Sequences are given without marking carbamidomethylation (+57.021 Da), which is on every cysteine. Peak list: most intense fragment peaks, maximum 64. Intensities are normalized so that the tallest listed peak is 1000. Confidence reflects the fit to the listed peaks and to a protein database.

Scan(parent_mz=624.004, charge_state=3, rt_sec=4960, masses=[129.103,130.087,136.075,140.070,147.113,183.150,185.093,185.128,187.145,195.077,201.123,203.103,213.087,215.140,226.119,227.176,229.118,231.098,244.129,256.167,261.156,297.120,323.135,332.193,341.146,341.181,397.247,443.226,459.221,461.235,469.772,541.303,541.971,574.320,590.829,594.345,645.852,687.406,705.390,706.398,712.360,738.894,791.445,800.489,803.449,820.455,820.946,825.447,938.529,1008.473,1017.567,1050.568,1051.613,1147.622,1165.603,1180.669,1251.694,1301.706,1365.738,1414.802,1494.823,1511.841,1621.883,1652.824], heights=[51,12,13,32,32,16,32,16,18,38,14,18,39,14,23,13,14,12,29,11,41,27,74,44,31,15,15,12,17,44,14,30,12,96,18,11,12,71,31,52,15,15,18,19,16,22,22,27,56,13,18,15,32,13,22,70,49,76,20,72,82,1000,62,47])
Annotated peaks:
* 147.113 = y1 +K
* 261.156 = y2 +N
* 332.193 = y3 +A
* 461.235 = y4 +E
* 574.320 = y5 +L
* 687.406 = y6 +L
* 800.489 = y7 +L
* 1301.706 = y11
* 1414.802 = y12 +I
* 1511.841 = y13 +P
* 820.455 = y14++ +Q
* 231.098 = b2 +ET
* 705.390 = b12++
* 129.103 = y1-H2O
* 130.087 = y1-NH3
* 244.129 = y2-NH3
* 443.226 = y4-H2O
* 1494.823 = y13-NH3
* 1621.883 = y14-H2O
* 213.087 = b2-H2O
* 341.146 = b3-H2O
* 203.103 = a2
* 187.145 = int(TL-CO)
* 201.123 = int(ID-CO)
* 215.140 = int(TL)
* 226.119 = int(QP)
* 227.176 = int(LL)
* 229.118 = int(ID)
* 712.360 = int(PIDRET)
Suggested sequence: ETQPIDRETLLLEANK
Match confidence: 0.99
Modifications: none | Backbone bonds with an ion: 11 of 15 | Neutral mass: 1868.990 Da | Order not fixed by the main ion series: E1-T2, D6-T9

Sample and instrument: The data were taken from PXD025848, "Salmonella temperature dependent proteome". Source species: Salmonella enterica subsp. enterica serovar Typhimurium str. 14028S. Protease for the digest: trypsin. Spectra were acquired on Q Exactive.